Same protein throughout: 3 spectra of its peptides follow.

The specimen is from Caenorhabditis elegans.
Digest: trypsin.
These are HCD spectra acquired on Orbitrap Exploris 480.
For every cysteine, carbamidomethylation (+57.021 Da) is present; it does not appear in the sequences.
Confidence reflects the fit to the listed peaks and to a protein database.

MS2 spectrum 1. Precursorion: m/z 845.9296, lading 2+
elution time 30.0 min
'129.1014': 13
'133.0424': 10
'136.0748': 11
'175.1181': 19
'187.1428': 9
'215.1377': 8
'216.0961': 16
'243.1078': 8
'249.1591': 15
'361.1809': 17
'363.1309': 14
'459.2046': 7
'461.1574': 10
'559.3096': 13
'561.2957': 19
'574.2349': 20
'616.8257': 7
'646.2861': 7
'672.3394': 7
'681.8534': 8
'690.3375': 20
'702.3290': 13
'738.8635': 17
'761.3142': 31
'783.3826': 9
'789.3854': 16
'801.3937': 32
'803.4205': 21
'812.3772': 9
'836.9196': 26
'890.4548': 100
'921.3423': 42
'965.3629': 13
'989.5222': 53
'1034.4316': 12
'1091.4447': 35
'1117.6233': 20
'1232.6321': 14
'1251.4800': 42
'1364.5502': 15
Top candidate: LTDEDKVSIESAVER
Estimated confidence: confident
Assigned peaks: 175.12 -> y1 +R | 561.30 -> y5 | 690.34 -> y6 +E | 803.42 -> y7 +I | 890.45 -> y8 +S | 989.52 -> y9 +V | 1117.62 -> y10 +K | 559.31 -> y10++ | 1232.63 -> y11 +D | 616.83 -> y11++ | 738.86 -> y13++ +DE | 789.39 -> y14++ +T | 215.14 -> b2 +LT | 459.20 -> b4 +DE | 574.23 -> b5 +D | 702.33 -> b6 +K | 801.39 -> b7 +V | 783.38 -> b7-H2O | 187.14 -> a2 | 836.92 -> prec-H2O++

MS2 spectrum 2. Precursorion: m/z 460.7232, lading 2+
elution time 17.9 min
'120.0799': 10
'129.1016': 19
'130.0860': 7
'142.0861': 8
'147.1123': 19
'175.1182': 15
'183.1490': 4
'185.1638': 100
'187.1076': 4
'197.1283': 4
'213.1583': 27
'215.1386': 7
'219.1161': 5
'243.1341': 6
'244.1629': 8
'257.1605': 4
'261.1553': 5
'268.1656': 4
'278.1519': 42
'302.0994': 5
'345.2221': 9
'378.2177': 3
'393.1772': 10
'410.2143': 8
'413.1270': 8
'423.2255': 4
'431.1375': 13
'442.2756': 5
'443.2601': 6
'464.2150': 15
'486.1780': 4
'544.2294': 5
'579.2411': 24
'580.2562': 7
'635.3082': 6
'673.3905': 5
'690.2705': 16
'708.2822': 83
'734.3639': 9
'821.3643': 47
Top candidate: VLEDADMK
Estimated confidence: confident
Assigned peaks: 147.11 -> y1 +K | 278.15 -> y2 +M | 393.18 -> y3 +D | 464.22 -> y4 +A | 579.24 -> y5 +D | 708.28 -> y6 +E | 821.36 -> y7 +L | 213.16 -> b2 +VL | 129.10 -> y1-H2O | 130.09 -> y1-NH3 | 690.27 -> y6-H2O | 185.16 -> a2 | 215.14 -> LE-CO internal | 243.13 -> LE internal | 431.14 -> EDAD internal

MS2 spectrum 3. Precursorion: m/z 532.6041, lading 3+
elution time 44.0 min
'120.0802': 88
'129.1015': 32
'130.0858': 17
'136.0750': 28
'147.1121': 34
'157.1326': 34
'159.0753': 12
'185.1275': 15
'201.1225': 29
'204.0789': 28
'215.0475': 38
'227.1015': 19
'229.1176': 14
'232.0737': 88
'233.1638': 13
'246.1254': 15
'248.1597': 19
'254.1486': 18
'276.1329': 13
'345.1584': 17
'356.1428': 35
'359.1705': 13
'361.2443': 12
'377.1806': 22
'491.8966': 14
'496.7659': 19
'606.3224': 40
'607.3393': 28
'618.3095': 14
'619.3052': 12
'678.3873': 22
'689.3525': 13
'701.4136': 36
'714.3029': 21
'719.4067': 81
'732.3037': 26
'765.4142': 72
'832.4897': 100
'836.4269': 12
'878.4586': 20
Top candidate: QFTPEEVSAM[Oxidation]VLTK
Estimated confidence: confident
Assigned peaks: 147.11 -> y1 +K | 248.16 -> y2 +T | 361.24 -> y3 +L | 678.39 -> y6 +AM[Oxidation]V | 765.41 -> y7 +S | 276.13 -> b2 +QF | 377.18 -> b3 +T | 129.10 -> y1-H2O | 130.09 -> y1-NH3 | 701.41 -> y7-CH4SO | 359.17 -> b3-H2O | 714.30 -> b6-H2O | 356.14 -> PEE internal | 120.08 -> Imm-F

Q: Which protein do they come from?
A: Endoplasmic reticulum chaperone BiP homolog (hsp-4, P20163).

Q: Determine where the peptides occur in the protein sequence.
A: QFTPEEVSAMVLTK (141-154), VLEDADMK (347-354), LTDEDKVSIESAVER (588-602).

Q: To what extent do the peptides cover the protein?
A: They cover 6% of the protein, 37 of its 657 residues.